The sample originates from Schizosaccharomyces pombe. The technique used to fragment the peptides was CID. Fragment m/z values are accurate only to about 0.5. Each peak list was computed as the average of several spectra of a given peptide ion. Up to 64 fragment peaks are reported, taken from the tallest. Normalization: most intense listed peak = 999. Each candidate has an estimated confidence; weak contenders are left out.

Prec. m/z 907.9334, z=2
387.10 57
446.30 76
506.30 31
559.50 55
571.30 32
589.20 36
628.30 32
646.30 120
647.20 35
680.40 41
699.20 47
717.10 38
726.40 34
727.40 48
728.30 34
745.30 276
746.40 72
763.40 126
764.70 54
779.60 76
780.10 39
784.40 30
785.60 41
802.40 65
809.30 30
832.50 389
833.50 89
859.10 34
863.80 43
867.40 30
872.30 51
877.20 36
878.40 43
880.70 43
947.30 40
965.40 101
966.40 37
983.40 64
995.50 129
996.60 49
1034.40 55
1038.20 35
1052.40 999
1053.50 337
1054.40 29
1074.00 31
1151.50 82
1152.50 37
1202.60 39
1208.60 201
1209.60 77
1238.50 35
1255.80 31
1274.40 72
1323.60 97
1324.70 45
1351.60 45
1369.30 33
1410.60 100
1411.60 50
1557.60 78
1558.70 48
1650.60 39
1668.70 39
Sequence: EQFSDGVGYSWIDALK
ID confidence: firm
Modifications: none
Calculated mass: 1813.8523 Da
Intensity explained: 77%
Taxon: Schizosaccharomyces pombe
Order taken from the database: E1-Q2, S10-W11, D13-K16
What each peak is: 446.30 -> y4; 559.50 -> y5; 832.50 -> y7; 995.50 -> y8; 1052.40 -> y9; 1151.50 -> y10; 1208.60 -> y11; 1323.60 -> y12; 1410.60 -> y13; 1557.60 -> y14; 779.60 -> y14²⁺; 763.40 -> b7; 983.40 -> b9; 727.40 -> y6-H2O; 1034.40 -> y9-H2O; 387.10 -> b3-H2O; 589.20 -> b5-H2O; 646.30 -> b6-H2O; 802.40 -> b8-H2O; 965.40 -> b9-H2O; 1238.50 -> b11-H2O; 1351.60 -> b12-H2O; 1650.60 -> b15-H2O; 745.30 -> y6 or b7-H2O; 833.50 -> y7 13C; 996.60 -> y8 13C; 1053.50 -> y9 13C; 1152.50 -> y10 13C; 1209.60 -> y11 13C; 1324.70 -> y12 13C; 1411.60 -> y13 13C; 1558.70 -> y14 13C